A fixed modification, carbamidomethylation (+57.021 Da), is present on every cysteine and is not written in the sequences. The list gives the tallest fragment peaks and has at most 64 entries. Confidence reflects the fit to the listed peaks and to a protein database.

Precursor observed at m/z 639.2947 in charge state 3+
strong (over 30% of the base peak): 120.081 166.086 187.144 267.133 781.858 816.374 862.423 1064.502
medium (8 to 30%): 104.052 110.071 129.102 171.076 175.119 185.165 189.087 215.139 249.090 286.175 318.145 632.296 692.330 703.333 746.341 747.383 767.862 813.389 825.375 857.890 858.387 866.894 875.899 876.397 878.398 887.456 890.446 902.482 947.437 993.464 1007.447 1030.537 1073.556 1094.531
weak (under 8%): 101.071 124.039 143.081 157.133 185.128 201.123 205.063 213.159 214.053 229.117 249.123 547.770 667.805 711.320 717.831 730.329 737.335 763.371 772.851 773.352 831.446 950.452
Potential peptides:
* LDGKDFHHGPWGSGASTF (prob. 0.90)
Mods: none; Monoisotopic mass: 1914.8649 Da; Error: -1.4 ppm; Matched intensity: 44%; Residues whose order the peaks leave open: L1-D2, G3-H7, G9-S13
Peak assignments: 110.07: Imm-H | 120.08: Imm-F | 166.09: y1 | 171.08: internal-ST-18 | 189.09: internal-ST | 201.12: a2 | 229.12: b2 | 249.12: y2-18 | 267.13: y2 | 717.83: b13^2 | 737.34: b14-18^2 | 746.34: b14^2 | 772.85: b15-18^2 | 773.35: b15-17^2 | 781.86: b15^2 | 813.39: b7 | 816.37: b16-18^2 | 825.38: b16^2 | 866.89: b17-18^2 | 875.90: b17^2 | 876.40: b17^2 13C | 950.45: b8

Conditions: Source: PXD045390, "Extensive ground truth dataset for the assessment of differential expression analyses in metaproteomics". Digestion protease: trypsin. Spectra were recorded on Orbitrap Exploris 480 using HCD fragmentation.